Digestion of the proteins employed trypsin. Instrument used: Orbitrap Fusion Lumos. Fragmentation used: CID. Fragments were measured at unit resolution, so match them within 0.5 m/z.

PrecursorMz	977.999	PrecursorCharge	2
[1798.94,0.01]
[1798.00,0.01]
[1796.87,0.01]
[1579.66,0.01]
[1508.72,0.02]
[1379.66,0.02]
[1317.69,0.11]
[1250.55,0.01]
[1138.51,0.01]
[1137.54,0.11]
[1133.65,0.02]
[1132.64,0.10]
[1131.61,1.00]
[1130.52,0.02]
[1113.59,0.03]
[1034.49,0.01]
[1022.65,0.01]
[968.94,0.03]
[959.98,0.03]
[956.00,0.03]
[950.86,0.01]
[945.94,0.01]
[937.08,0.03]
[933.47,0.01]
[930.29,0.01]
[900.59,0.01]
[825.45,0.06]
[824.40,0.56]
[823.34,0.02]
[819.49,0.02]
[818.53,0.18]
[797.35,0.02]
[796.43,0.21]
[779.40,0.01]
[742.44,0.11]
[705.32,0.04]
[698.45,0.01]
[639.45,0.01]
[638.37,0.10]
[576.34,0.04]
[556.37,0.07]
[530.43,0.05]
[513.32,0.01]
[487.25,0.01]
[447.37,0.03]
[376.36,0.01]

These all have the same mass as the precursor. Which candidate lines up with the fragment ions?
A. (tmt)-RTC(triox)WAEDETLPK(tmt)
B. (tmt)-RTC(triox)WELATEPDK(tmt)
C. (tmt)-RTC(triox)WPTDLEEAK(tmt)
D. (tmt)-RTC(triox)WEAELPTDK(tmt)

C, namely (tmt)-RTC(triox)WPTDLEEAK(tmt). Matched b and y ions per candidate: 8 for A, 9 for B, 18 for C and 7 for D.

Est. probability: 0.90
Peak labels: y1+ +K(tmt) 376.36 | y2+ +A 447.37 | y3+ +E 576.34 | y4+ +E 705.32 | y5+ +L 818.53 | y8+ +PTD 1131.61 | y9+ +W 1317.69 | b3+ +(tmt)-RTC(triox) 638.37 | b4+ +W 824.40 | b7+ +PTD 1137.54 | b9+ +LE 1379.66 | b10+ +E 1508.72 | y8-H2O+ 1113.59 | a4+ 796.43 | parent-H2O++ 968.94 | b3+ iso1 639.45 | y5+ iso1 819.49 | b4+ iso1 825.45 | y8+ iso1 1132.64 | b7+ iso1 1138.51